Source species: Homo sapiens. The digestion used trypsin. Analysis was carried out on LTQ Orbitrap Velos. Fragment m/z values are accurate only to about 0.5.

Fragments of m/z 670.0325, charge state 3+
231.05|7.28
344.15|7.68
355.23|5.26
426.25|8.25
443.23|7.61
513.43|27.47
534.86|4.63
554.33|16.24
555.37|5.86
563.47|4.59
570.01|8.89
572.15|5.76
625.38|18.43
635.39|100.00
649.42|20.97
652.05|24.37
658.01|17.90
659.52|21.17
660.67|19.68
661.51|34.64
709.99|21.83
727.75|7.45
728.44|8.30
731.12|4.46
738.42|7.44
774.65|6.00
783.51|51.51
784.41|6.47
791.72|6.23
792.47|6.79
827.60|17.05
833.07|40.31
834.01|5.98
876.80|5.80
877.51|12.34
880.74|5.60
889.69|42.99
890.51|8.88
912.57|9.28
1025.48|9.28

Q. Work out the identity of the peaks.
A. 355.23 y3 +VAR[+10.0083], 426.25 y4 +A, 554.33 y5 +Q, 625.38 y6 +A, 738.42 y7 +L, 659.52 y12^2+, 709.99 y13^2+ +T, 783.51 y14^2+ +F, 833.07 y15^2+ +V, 889.69 y16^2+ +I, 231.05 b2 +TE, 344.15 b3 +I, 443.23 b4 +V, 727.75 b13^2+, 827.60 b15^2+ +QA, 912.57 b17^2+ +VA, 555.37 y5 iso1

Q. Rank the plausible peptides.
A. TEIVFTGEK[+8.0142]EQLAQAVAR[+10.0083] [99%]

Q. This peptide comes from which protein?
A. Vigilin (HDLBP, Q00341), residues 266 to 283.

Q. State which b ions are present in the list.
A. b2, b3, b4, b13, b15 and b17.

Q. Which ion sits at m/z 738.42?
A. m/z 738.42 is y7: the last 7 residues (LAQAVAR), charge 1+.

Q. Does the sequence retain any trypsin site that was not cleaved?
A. The peptide contains none.